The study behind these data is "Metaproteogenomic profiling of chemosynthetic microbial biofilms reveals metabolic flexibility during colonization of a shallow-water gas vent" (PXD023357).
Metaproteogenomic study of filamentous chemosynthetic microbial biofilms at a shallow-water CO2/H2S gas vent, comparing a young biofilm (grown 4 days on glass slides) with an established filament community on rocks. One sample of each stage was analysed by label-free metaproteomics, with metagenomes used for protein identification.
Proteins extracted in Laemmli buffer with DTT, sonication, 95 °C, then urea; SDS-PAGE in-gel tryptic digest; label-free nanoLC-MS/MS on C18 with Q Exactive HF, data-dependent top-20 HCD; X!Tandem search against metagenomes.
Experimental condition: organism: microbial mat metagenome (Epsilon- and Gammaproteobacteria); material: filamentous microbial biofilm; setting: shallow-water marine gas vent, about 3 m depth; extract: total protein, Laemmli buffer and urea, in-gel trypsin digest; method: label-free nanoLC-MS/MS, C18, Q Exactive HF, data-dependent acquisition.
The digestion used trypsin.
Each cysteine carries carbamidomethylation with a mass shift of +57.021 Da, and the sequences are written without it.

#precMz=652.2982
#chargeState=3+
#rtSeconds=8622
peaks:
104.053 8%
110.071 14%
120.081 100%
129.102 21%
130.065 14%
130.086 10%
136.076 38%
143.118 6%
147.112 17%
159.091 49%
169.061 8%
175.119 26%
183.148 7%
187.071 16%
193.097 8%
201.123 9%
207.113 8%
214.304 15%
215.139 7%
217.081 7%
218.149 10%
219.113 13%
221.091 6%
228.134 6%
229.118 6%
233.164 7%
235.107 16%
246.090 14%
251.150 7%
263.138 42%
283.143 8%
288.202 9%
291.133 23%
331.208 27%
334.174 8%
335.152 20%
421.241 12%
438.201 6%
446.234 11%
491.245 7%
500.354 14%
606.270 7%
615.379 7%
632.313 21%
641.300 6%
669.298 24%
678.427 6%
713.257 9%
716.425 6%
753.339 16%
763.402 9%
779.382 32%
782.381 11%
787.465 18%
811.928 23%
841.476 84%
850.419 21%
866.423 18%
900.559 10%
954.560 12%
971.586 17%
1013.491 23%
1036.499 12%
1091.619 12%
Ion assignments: 104.053 (M immonium) | 120.081 (F immonium) | 159.091 (W immonium) | 175.119 (y1) | 246.090 (b2) | 331.208 (y3) | 446.234 (y4) | 632.313 (y5) | 779.382 (y6) | 850.419 (y7) | 1036.499 (y8)
Assignment: MNIDTDTQWAFWDGVR (confident)
PTMs: none; Precursor error: +2.5 ppm; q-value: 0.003; Measured neutral mass: 1953.873 Da